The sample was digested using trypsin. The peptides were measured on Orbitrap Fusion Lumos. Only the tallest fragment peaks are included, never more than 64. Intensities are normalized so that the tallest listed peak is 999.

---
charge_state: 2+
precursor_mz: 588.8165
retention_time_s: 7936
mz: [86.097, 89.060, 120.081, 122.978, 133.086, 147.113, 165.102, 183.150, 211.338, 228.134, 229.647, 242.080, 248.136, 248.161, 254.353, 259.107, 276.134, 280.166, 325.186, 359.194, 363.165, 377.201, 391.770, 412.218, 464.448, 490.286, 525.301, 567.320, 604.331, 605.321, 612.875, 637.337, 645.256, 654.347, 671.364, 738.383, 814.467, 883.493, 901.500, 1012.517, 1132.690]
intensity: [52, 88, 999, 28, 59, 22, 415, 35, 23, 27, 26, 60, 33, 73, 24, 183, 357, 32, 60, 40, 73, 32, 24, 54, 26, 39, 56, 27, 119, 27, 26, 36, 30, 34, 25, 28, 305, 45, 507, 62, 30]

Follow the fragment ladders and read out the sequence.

The neutral mass is 1175.618 Da for the 2+ precursor at m/z 588.8165.

Starting from water plus a proton (19.018), the y series reads from the C-terminus:
y1 147.113: +128.095 = K
y2 248.161: +101.048 = T
y3 377.201: +129.040 = E
y4 490.286: +113.085 = L/I
y5 604.331: +114.045 = N
y7 814.467: +210.136 = a gap, perhaps L/I + P
y8 901.500: +87.033 = S
From the last y ion up to MH+: 275.13 = a gap, perhaps F + Q, or K + M(+15.99)

b ions in order from the N-terminus, measured from a proton (1.007):
b2 276.134: +275.127 = a gap, perhaps F + Q, or K + M(+15.99)
b3 363.165: +87.031 = S

Partial sequence: {275.127}S{210.136}NLETK. Each L may be isoleucine.

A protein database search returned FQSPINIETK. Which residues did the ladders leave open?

FQ accounts for the 275.127 gap (calc. 275.127).
PI accounts for the 210.136 gap (calc. 210.137).
Its calculated mass is 1175.619 Da, and the precursor gives 1175.618.

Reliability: very strong
Peak identities: 147.11 is y1 | 248.16 is y2 | 377.20 is y3 | 490.29 is y4 | 604.33 is y5 | 814.47 is y7 | 901.50 is y8 | 276.13 is b2 | 363.17 is b3 | 359.19 is y3-H2O | 883.49 is y8-H2O | 259.11 is b2-NH3 | 1012.52 is b9-H2O | 248.14 is a2 | 228.13 is int(IN) | 325.19 is int(PIN) | 412.22 is int(SPIN) | 86.10 is Imm-L/I | 120.08 is Imm-F